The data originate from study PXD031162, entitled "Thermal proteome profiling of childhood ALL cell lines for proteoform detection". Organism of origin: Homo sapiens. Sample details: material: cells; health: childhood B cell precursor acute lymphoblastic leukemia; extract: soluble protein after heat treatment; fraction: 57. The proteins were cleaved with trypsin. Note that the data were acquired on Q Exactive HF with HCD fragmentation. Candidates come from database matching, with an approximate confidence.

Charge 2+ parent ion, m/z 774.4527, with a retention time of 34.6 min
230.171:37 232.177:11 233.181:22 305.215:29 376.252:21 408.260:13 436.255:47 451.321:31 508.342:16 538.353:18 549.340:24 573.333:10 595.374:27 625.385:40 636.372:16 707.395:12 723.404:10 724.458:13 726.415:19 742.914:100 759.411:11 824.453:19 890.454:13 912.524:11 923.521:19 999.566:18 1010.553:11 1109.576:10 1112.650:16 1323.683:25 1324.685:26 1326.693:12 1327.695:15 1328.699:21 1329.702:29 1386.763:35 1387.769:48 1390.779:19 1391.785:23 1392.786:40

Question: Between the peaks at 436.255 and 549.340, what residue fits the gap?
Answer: Here the gap is 113.085, a match for leucine or isoleucine (L/I) with its residue mass of 113.084.

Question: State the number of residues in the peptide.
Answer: Residue count: 9.

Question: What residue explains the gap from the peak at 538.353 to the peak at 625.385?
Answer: The gap is 87.032, which matches serine (S), residue mass 87.032.

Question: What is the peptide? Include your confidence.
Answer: (tmtpro)-MLSSTVSSK(tmtpro)
Estimated confidence: 0.99

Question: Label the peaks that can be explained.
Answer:
* 436.255 = b1
* 625.385 = y3
* 451.321 = y1
* 305.215 = tag ion
* 549.340 = b2
* 923.521 = b6
* 824.453 = b5
* 538.353 = y2
* 999.566 = y7
* 636.372 = b3
* 1112.650 = y8
* 408.260 = a1
* 724.458 = y4
* 1010.553 = b7
* 723.404 = b4

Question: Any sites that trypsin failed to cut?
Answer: Zero.

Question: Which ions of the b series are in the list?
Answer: b1, b2, b3, b4, b5, b6 and b7.

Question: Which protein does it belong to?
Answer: Phosphopentomutase (PGM2, Q96G03), residues 374 to 382.

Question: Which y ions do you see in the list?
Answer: y1, y2, y3, y4, y7 and y8.